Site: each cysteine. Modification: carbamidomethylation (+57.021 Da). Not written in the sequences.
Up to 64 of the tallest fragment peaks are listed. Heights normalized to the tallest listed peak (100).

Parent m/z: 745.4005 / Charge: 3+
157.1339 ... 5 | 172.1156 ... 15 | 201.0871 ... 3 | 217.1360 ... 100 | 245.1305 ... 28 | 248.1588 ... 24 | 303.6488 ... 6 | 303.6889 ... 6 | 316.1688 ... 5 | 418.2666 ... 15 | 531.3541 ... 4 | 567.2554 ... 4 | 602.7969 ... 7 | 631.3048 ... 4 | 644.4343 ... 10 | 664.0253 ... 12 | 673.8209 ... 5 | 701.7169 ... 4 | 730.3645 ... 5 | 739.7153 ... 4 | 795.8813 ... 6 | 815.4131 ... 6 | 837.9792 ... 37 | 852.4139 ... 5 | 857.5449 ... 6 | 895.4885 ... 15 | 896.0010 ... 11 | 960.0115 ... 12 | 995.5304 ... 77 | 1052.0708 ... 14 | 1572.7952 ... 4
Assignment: MIAEDKRPASYDNVLLGITK (near certain)
PTMs: none; Monoisotopic mass: 2233.1777 Da; Backbone bonds with an ion: 10 of 19; Order taken from the database: K6-D12, N13-V14, G17-I18, T19-K20
Fragment ions:
mz,ion
217.14,a2
995.53,y18++
837.98,y15++
245.13,b2
248.16,y2
418.27,y4
895.49,y16++
1052.07,y19++
664.03,y18+++
960.01,y17++
644.43,y6
857.54,y8
795.88,b14++
316.17,b3
852.41,b15++
739.72,precursor-NH3+++
701.72,y19+++
531.35,y5
201.09,int AE

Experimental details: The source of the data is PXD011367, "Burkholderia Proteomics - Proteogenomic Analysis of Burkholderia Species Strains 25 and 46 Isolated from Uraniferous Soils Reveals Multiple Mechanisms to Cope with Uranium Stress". This one is from Burkholderia sp. H5.7(2011). The proteins underwent trypsin digestion. The experiment used Q Exactive as its mass spectrometer.